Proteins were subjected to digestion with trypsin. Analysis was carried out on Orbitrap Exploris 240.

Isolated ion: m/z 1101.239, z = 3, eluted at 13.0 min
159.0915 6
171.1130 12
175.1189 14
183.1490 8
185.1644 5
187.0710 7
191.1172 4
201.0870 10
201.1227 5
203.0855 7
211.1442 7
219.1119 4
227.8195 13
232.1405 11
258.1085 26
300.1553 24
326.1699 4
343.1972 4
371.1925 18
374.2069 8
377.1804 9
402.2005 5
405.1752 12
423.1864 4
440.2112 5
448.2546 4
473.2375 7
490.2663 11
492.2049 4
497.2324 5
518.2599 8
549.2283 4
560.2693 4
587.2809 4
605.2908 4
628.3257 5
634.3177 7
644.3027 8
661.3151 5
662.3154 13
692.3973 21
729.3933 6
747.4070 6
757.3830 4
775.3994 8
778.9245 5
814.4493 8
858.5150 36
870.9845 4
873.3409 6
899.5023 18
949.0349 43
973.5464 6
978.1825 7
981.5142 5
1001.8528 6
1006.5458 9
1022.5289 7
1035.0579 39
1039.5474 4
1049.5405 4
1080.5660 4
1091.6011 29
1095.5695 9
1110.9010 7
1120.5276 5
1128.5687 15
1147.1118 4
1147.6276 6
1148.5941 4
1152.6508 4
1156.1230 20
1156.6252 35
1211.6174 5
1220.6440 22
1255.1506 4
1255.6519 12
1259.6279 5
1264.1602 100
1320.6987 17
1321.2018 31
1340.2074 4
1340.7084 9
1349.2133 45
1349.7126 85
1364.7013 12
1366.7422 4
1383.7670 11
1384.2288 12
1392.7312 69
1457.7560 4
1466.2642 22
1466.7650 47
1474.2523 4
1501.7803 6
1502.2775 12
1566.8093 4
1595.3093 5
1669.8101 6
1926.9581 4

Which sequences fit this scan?
IGEAFSGISEELGDVGLAVQRAEDKTAALQAR [very high]

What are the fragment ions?
171.1130 (b2); 175.1189 (y1); 187.0710 (internal GE); 191.1172 (internal AF-CO); 201.0870 (internal EA); 201.1227 (internal IS); 219.1119 (internal AF); 258.1085 (internal GEA); 300.1553 (b3); 343.1972 (a4); 371.1925 (b4); 405.1752 (internal GEAF); 490.2663 (a5); 518.2599 (b5); 587.2809 (b6-H2O); 605.2908 (b6); 634.3177 (a7); 644.3027 (b7-H2O); 662.3154 (b7); 729.3933 (y13(2+)); 747.4070 (a8); 757.3830 (b8-H2O); 775.3994 (b8); 778.9245 (y14(2+)); 814.4493 (y15(2+)); 858.5150 (y8); 870.9845 (y16(2+)); 899.5023 (y17(2+)); 949.0349 (y18(2+)); 973.5464 (y9); 1006.5458 (y19(2+)); 1035.0579 (y20(2+)); 1091.6011 (y21(2+)); 1095.5695 (precursor-NH3(3+)); 1147.1118 (y22-H2O(2+)); 1156.1230 (y22(2+)); 1156.6252 (y22(2+) M+1); 1220.6440 (y23(2+)); 1255.1506 (y24-H2O(2+)); 1255.6519 (y24-NH3(2+)); 1264.1602 (y24(2+)); 1320.6987 (y25(2+)); 1321.2018 (y25(2+) M+1); 1340.2074 (y26-H2O(2+)); 1340.7084 (y26-NH3(2+)); 1349.2133 (y26(2+)); 1349.7126 (y26(2+) M+1); 1392.7312 (y27(2+)); 1466.2642 (y28(2+)); 1466.7650 (y28(2+) M+1); 1501.7803 (y29(2+)); 1502.2775 (y29(2+) M+1)

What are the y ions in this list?
y1, y8, y9, y13, y14, y15, y16, y17, y18, y19, y20, y21, y22, y23, y24, y25, y26, y27, y28 and y29.

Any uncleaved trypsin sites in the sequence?
n = 2; after R21 and K25.